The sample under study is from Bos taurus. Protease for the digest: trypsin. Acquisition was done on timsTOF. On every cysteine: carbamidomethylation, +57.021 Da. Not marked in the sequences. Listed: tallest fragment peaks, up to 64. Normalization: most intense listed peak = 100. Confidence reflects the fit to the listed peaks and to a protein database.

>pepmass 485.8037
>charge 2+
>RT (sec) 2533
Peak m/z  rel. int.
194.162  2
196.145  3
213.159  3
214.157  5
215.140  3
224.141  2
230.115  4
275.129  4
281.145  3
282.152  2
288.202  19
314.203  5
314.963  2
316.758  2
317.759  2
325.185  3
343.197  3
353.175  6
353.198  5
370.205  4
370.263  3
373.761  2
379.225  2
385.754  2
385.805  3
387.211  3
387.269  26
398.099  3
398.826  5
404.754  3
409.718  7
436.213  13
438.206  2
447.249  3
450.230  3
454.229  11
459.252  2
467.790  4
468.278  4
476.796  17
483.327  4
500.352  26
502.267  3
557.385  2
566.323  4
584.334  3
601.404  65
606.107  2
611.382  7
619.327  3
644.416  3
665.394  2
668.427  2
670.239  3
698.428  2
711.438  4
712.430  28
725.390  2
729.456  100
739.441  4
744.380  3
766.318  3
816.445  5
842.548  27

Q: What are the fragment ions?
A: 288.202 [y2+] | 387.269 [y3+] | 500.352 [y4+] | 601.404 [y5+] | 729.456 [y6+] | 842.548 [y7+] | 370.205 [b3+] | 584.334 [b5+] | 483.327 [y4-NH3+] | 711.438 [y6-H2O+] | 712.430 [y6-NH3+] | 224.141 [b2-H2O+] | 353.175 [b3-NH3+] | 454.229 [b4-NH3+] | 566.323 [b5-H2O+] | 665.394 [b6-H2O+] | 214.157 [a2+] | 476.796 [parent-H2O++] | 213.159 [internal-LV] | 215.140 [internal-TL] | 314.203 [internal-TLV] | 325.185 [internal-LQT-H2O] | 343.197 [internal-LQT]

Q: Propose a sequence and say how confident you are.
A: QLQTLVLR
Confidence in the match: almost certain
Close rivals: -